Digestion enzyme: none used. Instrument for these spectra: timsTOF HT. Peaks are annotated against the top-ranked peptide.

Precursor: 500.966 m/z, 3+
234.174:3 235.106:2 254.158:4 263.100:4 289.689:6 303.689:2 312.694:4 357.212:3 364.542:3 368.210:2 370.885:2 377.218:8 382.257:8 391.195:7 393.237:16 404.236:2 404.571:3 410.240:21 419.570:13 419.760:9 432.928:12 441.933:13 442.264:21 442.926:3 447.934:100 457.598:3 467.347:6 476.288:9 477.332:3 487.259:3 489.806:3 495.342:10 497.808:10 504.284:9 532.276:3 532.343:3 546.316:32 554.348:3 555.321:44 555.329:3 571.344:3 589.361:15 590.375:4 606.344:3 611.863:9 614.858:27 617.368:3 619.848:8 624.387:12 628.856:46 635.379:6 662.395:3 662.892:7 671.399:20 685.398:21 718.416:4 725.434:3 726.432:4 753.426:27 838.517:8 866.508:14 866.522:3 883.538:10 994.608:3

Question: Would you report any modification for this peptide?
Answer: No.

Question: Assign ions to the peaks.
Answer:
m/z 635.379: y5
m/z 382.257: b3 +PRK
m/z 495.342: b4 +I
m/z 624.387: b5 +E
m/z 312.694: b5(2+)
m/z 753.426: b6 +E
m/z 377.218: b6(2+)
m/z 866.508: b7 +I
m/z 994.608: b8 +K
m/z 497.808: b8(2+)
m/z 555.321: b9(2+) +D
m/z 628.856: b10(2+) +F
m/z 685.398: b11(2+) +L
m/z 617.368: y5-H2O
m/z 477.332: b4-H2O
m/z 303.689: b5-H2O(2+)
m/z 368.210: b6-H2O(2+)
m/z 546.316: b9-H2O(2+)
m/z 619.848: b10-H2O(2+)
m/z 467.347: a4
m/z 725.434: a6
m/z 838.517: a7
m/z 357.212: internal-IKD
m/z 504.284: internal-IKDF

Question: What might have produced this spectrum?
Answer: PRKIEEIKDFLL - 99%

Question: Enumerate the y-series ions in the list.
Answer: y5.